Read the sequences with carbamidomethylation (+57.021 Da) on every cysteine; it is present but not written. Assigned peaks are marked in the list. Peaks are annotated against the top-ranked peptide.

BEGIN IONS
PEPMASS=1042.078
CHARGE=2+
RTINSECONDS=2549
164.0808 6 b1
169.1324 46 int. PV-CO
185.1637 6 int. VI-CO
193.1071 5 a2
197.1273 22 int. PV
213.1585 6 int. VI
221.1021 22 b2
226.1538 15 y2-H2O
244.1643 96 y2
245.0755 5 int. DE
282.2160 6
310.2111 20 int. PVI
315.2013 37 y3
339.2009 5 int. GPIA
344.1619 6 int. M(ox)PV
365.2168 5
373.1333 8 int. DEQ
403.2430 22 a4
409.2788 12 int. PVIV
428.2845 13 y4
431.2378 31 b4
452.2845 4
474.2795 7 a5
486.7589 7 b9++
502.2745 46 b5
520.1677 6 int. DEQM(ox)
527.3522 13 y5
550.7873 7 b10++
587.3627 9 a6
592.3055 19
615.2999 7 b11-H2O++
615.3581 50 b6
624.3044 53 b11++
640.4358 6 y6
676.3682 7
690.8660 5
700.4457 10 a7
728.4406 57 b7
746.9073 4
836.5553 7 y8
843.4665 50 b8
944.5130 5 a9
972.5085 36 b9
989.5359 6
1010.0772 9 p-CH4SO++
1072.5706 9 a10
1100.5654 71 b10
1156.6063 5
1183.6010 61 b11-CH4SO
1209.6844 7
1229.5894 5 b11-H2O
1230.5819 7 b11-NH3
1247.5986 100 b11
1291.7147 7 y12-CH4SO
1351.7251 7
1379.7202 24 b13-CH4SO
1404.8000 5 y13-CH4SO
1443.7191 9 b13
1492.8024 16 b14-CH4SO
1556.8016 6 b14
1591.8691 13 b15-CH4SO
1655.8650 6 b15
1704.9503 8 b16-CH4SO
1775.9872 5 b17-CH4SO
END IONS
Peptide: (+26)-HGPIALIDEQM(ox)PVIVIAPK
Confidence: 65%
Other contenders: none found
Measured neutral mass: 2082.141 Da

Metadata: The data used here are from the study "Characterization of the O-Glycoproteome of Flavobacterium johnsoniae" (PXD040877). Taxonomy: Flavobacterium johnsoniae UW101. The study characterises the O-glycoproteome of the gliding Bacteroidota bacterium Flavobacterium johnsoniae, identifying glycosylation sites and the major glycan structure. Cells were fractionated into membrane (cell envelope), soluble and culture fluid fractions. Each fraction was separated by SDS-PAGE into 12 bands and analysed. Experimental condition: strain: UW101; material: soluble fraction; extract: SDS-PAGE gel bands, trypsin digest. Digestion: trypsin. Instrument | Orbitrap Fusion Lumos.